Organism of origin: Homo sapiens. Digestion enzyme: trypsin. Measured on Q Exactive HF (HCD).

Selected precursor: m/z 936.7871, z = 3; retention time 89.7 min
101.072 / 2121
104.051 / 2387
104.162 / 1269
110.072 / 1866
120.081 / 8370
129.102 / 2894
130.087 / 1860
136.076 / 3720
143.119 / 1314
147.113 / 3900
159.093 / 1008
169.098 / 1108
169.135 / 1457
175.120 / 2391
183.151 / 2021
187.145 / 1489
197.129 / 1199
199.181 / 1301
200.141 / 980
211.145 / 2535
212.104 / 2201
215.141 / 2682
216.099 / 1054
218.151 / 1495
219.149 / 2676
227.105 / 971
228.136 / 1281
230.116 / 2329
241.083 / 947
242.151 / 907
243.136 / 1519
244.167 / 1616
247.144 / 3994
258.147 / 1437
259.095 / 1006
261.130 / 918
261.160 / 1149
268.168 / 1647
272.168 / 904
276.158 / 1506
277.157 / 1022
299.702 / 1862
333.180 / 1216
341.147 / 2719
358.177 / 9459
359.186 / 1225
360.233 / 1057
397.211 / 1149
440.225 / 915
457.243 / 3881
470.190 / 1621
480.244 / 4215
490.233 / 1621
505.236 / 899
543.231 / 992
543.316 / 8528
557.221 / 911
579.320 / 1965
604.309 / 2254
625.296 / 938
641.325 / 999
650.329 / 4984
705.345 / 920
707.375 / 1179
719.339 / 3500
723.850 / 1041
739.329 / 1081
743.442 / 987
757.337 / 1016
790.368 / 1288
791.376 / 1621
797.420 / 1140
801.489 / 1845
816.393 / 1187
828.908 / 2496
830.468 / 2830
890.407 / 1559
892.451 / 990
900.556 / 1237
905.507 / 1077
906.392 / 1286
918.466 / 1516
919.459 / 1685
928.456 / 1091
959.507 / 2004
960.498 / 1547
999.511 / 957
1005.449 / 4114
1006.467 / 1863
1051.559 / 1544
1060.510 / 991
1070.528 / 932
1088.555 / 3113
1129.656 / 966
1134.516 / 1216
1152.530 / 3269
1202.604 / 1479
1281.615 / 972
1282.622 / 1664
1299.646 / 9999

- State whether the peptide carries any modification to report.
  Yes (oxidation on M13).

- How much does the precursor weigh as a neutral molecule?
  The value is 2807.339 Da, the product of (m/z − 1.00728) and 3.

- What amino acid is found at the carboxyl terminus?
  Residue: lysine (K).

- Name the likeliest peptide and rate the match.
  VFLEDTGQDFPLM[Oxidation]PNEESSLPAVEK, 0.99

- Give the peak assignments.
  immonium Q 101.072; immonium M 104.051; immonium F 120.081; y1-H2O 129.102; y1-NH3 130.087; y1 147.113; internal PA 169.098; internal PL-CO 183.151; internal PL 211.145; internal PN 212.104; internal LE-CO 215.141; a2 219.149; internal EE-H2O 241.083; internal LE 243.136; b2 247.144; y2-H2O 258.147; internal EE 259.095; internal LM[Oxidation] 261.130; internal FL 261.160; internal PAV 268.168; y2 276.158; internal PNE 341.147; b3 360.233; internal PAVE 397.211; internal PNEE 470.190; internal FLED 505.236; y5 543.316; internal PNEES 557.221; b5 604.309; y12-H2O²⁺ 641.325; y12²⁺ 650.329; b6 705.345; y13²⁺ 723.850; y7 743.442; y15²⁺ 828.908; y8 830.468; y9 959.507; b9 1005.449; y10-H2O 1070.528; y10 1088.555; b10-H2O 1134.516; b10 1152.530; y11 1202.604; y23²⁺ 1281.615; y12-NH3 1282.622; y12 1299.646

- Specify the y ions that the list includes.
  y1, y2, y5, y7, y8, y9, y10, y11, y12, y13, y15 and y23.

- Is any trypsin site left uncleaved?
  No missed sites.